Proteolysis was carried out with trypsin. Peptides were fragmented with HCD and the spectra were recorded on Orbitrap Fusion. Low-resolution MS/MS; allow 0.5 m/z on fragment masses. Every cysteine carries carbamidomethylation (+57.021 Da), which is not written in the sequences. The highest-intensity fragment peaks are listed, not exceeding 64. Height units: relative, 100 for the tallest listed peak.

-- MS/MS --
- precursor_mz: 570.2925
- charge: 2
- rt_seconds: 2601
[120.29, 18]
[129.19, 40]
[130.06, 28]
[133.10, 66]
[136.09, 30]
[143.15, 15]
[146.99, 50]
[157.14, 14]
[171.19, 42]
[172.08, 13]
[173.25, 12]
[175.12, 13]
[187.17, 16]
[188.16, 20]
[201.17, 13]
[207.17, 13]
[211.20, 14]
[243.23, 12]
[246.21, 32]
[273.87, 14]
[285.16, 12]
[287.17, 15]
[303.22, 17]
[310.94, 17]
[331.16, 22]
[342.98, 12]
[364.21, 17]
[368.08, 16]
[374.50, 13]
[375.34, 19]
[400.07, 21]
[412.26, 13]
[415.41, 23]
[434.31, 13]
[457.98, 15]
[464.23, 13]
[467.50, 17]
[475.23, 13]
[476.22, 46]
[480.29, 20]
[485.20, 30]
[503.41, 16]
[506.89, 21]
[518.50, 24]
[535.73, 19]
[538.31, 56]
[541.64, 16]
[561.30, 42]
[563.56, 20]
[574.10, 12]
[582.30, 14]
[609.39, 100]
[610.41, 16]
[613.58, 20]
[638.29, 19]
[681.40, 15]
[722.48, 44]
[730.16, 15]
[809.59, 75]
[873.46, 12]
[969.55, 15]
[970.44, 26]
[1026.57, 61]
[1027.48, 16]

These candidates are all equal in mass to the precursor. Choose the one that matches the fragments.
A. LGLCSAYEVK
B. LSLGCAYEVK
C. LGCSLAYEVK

Answer: C

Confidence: firm
Annotated peaks: [(129.19, "y1-H2O"), (136.09, "Y immonium"), (143.15, "a2"), (146.99, "y1"), (171.19, "b2"), (246.21, "y2"), (303.22, "a3"), (331.16, "b3"), (375.34, "y3"), (485.20, "y8^2"), (538.31, "y4"), (561.30, "p-H2O^2"), (609.39, "y5"), (610.41, "y5 isotope"), (722.48, "y6"), (809.59, "y7"), (969.55, "y8"), (1026.57, "y9"), (1027.48, "y9 isotope")]